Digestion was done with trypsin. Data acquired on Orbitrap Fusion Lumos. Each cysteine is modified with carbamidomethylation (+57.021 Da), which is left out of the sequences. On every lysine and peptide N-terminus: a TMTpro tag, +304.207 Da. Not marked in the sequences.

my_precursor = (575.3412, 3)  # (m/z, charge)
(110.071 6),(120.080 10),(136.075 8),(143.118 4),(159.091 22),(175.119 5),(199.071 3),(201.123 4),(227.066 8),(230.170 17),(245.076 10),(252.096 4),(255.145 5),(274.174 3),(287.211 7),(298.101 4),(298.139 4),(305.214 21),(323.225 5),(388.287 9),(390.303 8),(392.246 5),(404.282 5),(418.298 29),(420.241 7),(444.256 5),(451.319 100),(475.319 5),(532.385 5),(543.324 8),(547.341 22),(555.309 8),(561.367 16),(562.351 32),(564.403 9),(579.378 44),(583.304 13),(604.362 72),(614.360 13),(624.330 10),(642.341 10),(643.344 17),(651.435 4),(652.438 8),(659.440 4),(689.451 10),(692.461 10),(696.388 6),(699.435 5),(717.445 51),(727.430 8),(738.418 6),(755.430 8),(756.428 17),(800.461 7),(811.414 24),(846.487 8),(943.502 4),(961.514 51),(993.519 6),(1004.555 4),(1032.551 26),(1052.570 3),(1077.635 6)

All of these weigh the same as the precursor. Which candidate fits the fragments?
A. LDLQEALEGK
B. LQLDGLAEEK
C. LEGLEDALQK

(C)
The matched b and y ions number 2 for A, 3 for B and 10 for C.

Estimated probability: 99%
Fragment assignments:
| m/z | ion |
|---|---|
| 227.066 | internal ED-H2O |
| 245.076 | internal ED |
| 305.214 | tag ion |
| 390.303 | a_1 |
| 418.298 | b_1 |
| 451.319 | y_1 |
| 547.341 | b_2 |
| 561.367 | y_2-H2O |
| 562.351 | y_2-NH3 |
| 579.378 | y_2 |
| 604.362 | b_3 |
| 689.451 | a_4 |
| 692.461 | y_3 |
| 699.435 | b_4-H2O |
| 717.445 | b_4 |
| 846.487 | b_5 |
| 943.502 | b_6-H2O |
| 961.514 | b_6 |
| 1004.555 | a_7 |
| 1032.551 | b_7 |